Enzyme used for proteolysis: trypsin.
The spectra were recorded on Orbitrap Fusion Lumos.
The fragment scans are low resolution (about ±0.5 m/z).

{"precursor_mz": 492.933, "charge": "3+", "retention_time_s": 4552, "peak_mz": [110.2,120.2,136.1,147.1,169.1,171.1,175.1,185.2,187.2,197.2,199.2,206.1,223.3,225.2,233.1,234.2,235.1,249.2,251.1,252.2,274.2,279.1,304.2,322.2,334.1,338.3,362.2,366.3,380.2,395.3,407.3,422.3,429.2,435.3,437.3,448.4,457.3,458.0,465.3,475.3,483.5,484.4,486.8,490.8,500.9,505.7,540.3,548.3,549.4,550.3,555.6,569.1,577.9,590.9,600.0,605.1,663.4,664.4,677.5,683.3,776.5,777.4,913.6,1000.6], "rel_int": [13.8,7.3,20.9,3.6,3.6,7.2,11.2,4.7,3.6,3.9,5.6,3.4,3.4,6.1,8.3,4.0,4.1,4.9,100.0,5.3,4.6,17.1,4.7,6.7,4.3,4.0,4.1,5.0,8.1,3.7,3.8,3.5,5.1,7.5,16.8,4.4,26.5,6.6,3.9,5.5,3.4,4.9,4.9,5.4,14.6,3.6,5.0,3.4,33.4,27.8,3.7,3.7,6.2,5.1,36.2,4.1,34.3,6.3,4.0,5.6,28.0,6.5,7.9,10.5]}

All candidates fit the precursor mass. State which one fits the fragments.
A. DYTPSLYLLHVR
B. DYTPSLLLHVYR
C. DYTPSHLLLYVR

Best fit: C
The number of matched b and y ions is 12 for A, 12 for B and 15 for C.

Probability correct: 99%
Fragment assignments: a2 = 251.1, y10 2+ = 600.0, y5 = 663.4, y9 2+ = 549.4, y6 = 776.5, y4 = 550.3, y7 2+ = 457.3, imm. Y = 136.1, b2 = 279.1, y3 = 437.3, y8 2+ = 500.9, imm. H = 110.2, y1 = 175.1, y8 = 1000.6, b3 = 380.2, y7 = 913.6, y6 13C = 777.4, y5 13C = 664.4, b6-H2O = 683.3, y2 = 274.2, b3-H2O = 362.2